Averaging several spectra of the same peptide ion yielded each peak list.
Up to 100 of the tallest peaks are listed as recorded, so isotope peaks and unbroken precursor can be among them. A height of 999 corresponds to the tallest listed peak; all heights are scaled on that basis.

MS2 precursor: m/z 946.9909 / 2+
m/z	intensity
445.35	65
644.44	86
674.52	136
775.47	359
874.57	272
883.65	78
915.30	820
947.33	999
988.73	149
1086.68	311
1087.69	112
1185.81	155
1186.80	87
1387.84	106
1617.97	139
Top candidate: KM(ox)ETSDVVLVTGATGGVGR, 90%
Mods: oxidation on M2
Monoisotopic mass: 1891.9673 Da
Explained intensity: 45%
Residues the ladder does not order: K1-M2, E3-T4, S5-D6, V8-L9, G12-T14, G15-R19
Explained peaks: 445.35 [y5], 674.52 [y8], 775.47 [y9], 874.57 [y10], 1086.68 [y12], 1185.81 [y13], 1387.84 [y15], 1617.97 [y17], 1087.69 [y12 13C], 1186.80 [y13 13C]

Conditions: Sample species: Zea mays. Fragmentation = HCD. Fragment tolerance: 0.5 m/z.